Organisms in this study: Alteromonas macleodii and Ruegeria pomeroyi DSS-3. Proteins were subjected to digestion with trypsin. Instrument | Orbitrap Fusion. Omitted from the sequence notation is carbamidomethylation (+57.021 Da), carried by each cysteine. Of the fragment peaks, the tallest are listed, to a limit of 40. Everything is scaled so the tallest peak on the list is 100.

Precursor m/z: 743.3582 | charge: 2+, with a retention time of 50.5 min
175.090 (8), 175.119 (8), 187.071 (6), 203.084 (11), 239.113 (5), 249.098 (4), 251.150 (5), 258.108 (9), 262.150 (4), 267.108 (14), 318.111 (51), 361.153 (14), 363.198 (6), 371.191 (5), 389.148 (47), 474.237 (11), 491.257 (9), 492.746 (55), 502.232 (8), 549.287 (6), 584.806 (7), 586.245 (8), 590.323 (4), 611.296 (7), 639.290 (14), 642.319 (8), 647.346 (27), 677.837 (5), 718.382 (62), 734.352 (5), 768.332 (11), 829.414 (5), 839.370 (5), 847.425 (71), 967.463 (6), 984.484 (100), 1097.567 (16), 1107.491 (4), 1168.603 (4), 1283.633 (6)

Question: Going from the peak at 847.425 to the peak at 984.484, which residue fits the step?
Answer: Between the peaks lies a gap of 137.059, matching histidine (H), for which the residue mass is 137.059.

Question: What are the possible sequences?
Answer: MADAIHEAGVQTSR
Conf.: confident, 99%

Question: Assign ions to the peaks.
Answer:
175.090 → a2
175.119 → y1
187.071 → internal AD
203.084 → b2
239.113 → internal HE-28
249.098 → internal HE-18
251.150 → internal IH
258.108 → internal ADA
262.150 → y2
267.108 → internal HE
318.111 → b3
361.153 → a4
363.198 → y3
371.191 → internal ADAI
389.148 → b4
474.237 → a5
491.257 → y4
492.746 → y9^2
502.232 → b5
549.287 → y10^2
584.806 → y11^2
590.323 → y5
611.296 → a6
639.290 → b6
642.319 → y12^2
647.346 → y6
677.837 → y13^2
718.382 → y7
734.352 → parent-18^2
768.332 → b7
829.414 → y8-18
839.370 → b8
847.425 → y8
967.463 → y9-17
984.484 → y9
1097.567 → y10
1168.603 → y11
1283.633 → y12

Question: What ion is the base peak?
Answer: The peak at m/z 984.484 is y9: the last 9 residues (HEAGVQTSR), charge 1+.

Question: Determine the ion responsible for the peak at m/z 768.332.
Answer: The peak at m/z 768.332 is the ion b7, which here means the first 7 residues (MADAIHE), charge 1+.

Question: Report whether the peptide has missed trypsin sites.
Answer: It has none.

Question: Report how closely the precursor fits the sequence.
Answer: The m/z calculates to 743.3594, so the error is -1.6 ppm.